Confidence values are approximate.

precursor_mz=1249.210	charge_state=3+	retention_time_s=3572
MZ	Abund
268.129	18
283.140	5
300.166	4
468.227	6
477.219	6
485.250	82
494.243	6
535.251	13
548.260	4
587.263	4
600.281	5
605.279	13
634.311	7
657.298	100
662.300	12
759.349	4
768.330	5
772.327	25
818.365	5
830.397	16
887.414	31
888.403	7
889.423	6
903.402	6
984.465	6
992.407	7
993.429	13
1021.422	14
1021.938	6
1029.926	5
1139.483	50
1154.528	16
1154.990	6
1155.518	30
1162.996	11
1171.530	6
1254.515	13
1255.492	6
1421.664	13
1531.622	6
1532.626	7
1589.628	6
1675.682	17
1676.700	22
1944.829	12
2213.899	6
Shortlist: {"GPQGHQGPAGPP[Oxidation]GPP[Oxidation]GP[Oxidation]P[Oxidation]GPP[Oxidation]GVSGGGYDFGYDGDFYR": "65%", "GPQGHQGPAGPP[Oxidation]GP[Oxidation]P[Oxidation]GPP[Oxidation]GPP[Oxidation]GVSGGGYDFGYDGDFYR": "5%"}
These differ only in where the modification sits.
Peaks accounted for for the leading candidate: 268.129 (internal GPP[Oxidation]); 283.140 (b3); 468.227 (y3-NH3); 477.219 (b5); 485.250 (y3); 535.251 (internal PP[Oxidation]GPP[Oxidation]G); 548.260 (internal PQGHQ); 587.263 (b6-H2O); 600.281 (y4); 605.279 (b6); 657.298 (y5); 662.300 (b7); 759.349 (b8); 772.327 (y6); 830.397 (b9); 887.414 (b10); 984.465 (b11); 992.407 (y8); 1021.422 (y19++); 1139.483 (y9); 1154.528 (b13); 1162.996 (y22++); 1254.515 (y10); 1421.664 (b16); 1531.622 (y13); 1532.626 (y13 isotope); 1675.682 (y15); 1676.700 (y15 isotope); 1944.829 (y18)

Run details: The sample was obtained from Homo sapiens. Experimental condition: material: skin, hip; extract: insoluble ECM fraction (CNBr digest). Enzyme used for proteolysis: trypsin. Tandem mass spectra were obtained on LTQ Orbitrap Velos.